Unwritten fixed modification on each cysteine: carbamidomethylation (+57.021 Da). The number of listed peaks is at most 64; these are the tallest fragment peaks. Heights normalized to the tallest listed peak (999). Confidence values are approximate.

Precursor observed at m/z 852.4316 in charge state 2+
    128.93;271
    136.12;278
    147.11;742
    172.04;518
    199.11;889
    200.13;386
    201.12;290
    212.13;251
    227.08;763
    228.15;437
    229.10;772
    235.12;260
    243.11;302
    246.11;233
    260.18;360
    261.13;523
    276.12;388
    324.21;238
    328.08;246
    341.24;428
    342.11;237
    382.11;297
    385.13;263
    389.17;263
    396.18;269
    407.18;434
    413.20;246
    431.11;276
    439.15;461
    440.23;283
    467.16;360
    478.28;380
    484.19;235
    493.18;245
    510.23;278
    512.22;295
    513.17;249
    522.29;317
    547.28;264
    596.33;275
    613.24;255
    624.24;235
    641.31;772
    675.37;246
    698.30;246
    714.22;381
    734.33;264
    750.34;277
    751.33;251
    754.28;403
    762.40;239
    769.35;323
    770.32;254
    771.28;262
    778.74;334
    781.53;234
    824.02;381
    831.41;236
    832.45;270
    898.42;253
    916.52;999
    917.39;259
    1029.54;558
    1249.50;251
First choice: NGGFGNQIFQYAFLK
Match confidence: 0.99
Runners-up: none
Chemical formula: C81H114N20O21; Mass error: +1.1 ppm; Protein: Methyltransferase FkbM family (Tery_2946, Q110G4); Species: Trichodesmium erythraeum
What each peak is:
    128.93;271 "?"
    136.12;278 "immonium Y"
    147.11;742 "y1"
    172.04;518 "b2"
    199.11;889 "?"
    200.13;386 "?"
    201.12;290 "?"
    212.13;251 "b3-NH3"
    227.08;763 "?"
    228.15;437 "?"
    229.10;772 "b3"
    235.12;260 "?"
    243.11;302 "?"
    246.11;233 "?"
    260.18;360 "y2"
    261.13;523 "?"
    276.12;388 "?"
    324.21;238 "?"
    328.08;246 "?"
    341.24;428 "?"
    342.11;237 "?"
    382.11;297 "?"
    385.13;263 "?"
    389.17;263 "y3-H2O"
    396.18;269 "?"
    407.18;434 "y3"
    413.20;246 "?"
    431.11;276 "?"
    439.15;461 "?"
    440.23;283 "?"
    467.16;360 "?"
    478.28;380 "y4"
    484.19;235 "?"
    493.18;245 "?"
    510.23;278 "?"
    512.22;295 "?"
    513.17;249 "?"
    522.29;317 "?"
    547.28;264 "b6"
    596.33;275 "?"
    613.24;255 "?"
    624.24;235 "y5-NH3"
    641.31;772 "y5"
    675.37;246 "b7"
    698.30;246 "?"
    714.22;381 "?"
    734.33;264 "?"
    750.34;277 "?"
    751.33;251 "?"
    754.28;403 "?"
    762.40;239 "?"
    769.35;323 "y6"
    770.32;254 "?"
    771.28;262 "b8-NH3"
    778.74;334 "?"
    781.53;234 "?"
    824.02;381 "?"
    831.41;236 "?"
    832.45;270 "?"
    898.42;253 "y7-H2O"
    916.52;999 "y7"
    917.39;259 "?"
    1029.54;558 "y8"
    1249.50;251 "?"

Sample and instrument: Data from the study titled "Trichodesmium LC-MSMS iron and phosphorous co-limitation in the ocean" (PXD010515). The sample was obtained from Trichodesmium erythraeum IMS101. Sample details: strain: IMS101. The digesting enzyme was trypsin. The instrument was Orbitrap Fusion. Low-resolution MS/MS; allow 0.5 m/z on fragment masses.